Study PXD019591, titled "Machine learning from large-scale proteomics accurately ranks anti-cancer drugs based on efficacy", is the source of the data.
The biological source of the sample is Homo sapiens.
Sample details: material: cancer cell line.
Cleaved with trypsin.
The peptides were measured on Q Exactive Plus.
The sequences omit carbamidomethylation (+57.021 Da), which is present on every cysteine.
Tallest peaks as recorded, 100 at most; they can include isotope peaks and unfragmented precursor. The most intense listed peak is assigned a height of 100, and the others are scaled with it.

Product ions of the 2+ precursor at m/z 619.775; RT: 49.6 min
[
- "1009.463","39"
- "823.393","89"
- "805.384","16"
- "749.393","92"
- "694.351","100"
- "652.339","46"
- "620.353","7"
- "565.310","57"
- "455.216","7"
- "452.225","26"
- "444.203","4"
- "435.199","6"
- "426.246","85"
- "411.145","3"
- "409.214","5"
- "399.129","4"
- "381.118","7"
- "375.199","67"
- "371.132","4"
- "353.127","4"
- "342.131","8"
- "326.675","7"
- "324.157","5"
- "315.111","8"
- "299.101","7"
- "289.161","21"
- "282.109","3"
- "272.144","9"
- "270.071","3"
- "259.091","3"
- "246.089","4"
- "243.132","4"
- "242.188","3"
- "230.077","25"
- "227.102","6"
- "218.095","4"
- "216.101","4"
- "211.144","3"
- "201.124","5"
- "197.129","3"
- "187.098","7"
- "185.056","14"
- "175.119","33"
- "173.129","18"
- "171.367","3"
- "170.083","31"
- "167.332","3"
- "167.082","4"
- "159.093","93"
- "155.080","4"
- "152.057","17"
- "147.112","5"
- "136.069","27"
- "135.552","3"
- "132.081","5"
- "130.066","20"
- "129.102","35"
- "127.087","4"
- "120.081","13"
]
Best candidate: DNWEELYNR (confident, 99%)
PTMs: none; Formula: C54H75N15O19; Explained intensity: 45%; Cleavages seen: 7 of 8; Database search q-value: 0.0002; Source protein: Puromycin-sensitive aminopeptidase (NPEPPS, P55786); Organism: Homo sapiens; Order not shown by the fragments: D1-N2
Peaks accounted for: y1 = 175.119; y2 = 289.161; y3 = 452.225; y4 = 565.310; y5 = 694.351; y6 = 823.393; y7 = 1009.463; b2 = 230.077; y3-NH3 = 435.199; y6-H2O = 805.384; b3-NH3 = 399.129; int(EL) = 243.132; int(EE) = 259.091; imm W = 159.093